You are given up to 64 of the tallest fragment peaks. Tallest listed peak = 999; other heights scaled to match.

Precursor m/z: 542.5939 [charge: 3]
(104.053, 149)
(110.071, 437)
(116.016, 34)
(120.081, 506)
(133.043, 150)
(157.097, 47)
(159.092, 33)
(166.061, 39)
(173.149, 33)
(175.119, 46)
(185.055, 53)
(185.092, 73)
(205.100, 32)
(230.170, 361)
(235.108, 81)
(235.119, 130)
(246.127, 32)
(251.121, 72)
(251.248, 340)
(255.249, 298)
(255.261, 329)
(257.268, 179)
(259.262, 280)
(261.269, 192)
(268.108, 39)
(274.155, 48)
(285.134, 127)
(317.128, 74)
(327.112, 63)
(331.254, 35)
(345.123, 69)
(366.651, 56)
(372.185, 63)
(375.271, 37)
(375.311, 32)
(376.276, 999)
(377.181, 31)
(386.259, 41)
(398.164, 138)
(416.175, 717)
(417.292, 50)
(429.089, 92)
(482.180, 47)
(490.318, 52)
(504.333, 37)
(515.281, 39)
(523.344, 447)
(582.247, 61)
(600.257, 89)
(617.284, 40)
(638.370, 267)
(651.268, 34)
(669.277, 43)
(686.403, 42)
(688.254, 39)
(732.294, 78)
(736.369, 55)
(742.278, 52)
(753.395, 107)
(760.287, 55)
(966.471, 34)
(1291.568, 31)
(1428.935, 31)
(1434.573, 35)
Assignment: MFHPSC(cam)LDDFK(tmt)
Confidence in the match: 0.99
Chemical formula: C70[13C]4H109N16[15N]O20S2; Matched intensity: 63%; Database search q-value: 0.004; Taxon: Cyprinodon variegatus; Observed mass: 1624.760 Da; Stretches of unproven order: M1-H3, P4-S5
Peaks accounted for: 376.276 y1 | 523.344 y2 | 638.370 y3 | 753.395 y4 | 416.175 b3 | 600.257 b5 | 760.287 b6 | 736.369 y4-NH3 | 398.164 b3-H2O | 582.247 b5-H2O | 742.278 b6-H2O | 251.121 a2 | 732.294 a6 | 157.097 internal-PS-CO | 185.092 internal-PS | 235.119 internal-HP | 285.134 internal-FH | 327.112 internal-PSC(cam)-H2O | 345.123 internal-PSC(cam) | 482.180 internal-HPSC(cam) | 104.053 M immonium | 110.071 H immonium | 120.081 F immonium | 133.043 C(cam) immonium | 230.170 cleaved tag

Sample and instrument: Sample origin: Cyprinodon variegatus. Sample details: run type: fraction series; material: liver; sex: male; TMT mix: 5 ethinyl estradiol 100 ng/L pools and 5 solvent control (DMSO) pools; time: 7 days exposure. Digestion was done with trypsin. MS/MS acquired on LTQ Orbitrap Elite.